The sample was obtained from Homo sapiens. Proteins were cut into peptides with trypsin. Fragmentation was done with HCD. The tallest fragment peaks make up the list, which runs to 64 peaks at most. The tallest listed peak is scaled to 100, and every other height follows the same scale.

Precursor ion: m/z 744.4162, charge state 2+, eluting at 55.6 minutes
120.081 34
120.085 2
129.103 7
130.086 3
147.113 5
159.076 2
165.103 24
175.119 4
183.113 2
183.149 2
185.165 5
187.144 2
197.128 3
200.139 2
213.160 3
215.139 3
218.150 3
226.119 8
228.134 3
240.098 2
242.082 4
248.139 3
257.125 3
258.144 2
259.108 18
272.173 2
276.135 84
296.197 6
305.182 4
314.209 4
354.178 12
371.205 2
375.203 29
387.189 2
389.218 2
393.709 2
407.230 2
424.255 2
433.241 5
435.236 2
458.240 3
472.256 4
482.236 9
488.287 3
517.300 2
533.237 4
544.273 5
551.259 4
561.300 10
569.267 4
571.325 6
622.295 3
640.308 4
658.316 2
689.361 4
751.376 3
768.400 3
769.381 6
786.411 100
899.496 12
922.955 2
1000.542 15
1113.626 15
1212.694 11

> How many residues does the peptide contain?
Residue count: 13.

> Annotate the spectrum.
{"786.411": "y7", "276.135": "b2", "120.081": "Imm-F", "375.203": "b3", "259.108": "b2-NH3", "1113.626": "y10", "1000.542": "y9", "899.496": "y8", "354.178": "int PQQ", "1212.694": "y11", "561.300": "y5", "482.236": "int PQQQ", "226.119": "int PQ", "129.103": "y1-H2O", "571.325": "b5-H2O", "769.381": "y7-NH3", "296.197": "int VIT-H2O", "147.113": "y1", "544.273": "y5-NH3", "433.241": "y4", "185.165": "int VI-CO", "640.308": "int PQQQSA", "569.267": "int PQQQS", "689.361": "y6", "314.209": "int VIT", "305.182": "y3", "768.400": "y7-H2O", "213.160": "int VI", "257.125": "int QQ", "130.086": "y1-NH3", "228.134": "int QV", "248.139": "a2", "215.139": "int IT", "218.150": "y2", "197.128": "int IT-H2O", "488.287": "b4", "200.139": "y2-H2O", "187.144": "int IT-CO", "393.709": "y7++", "159.076": "int SA"}

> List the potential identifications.
FQVITIPQQQSAK
Match confidence: 99%
Alternative assignments: none in contention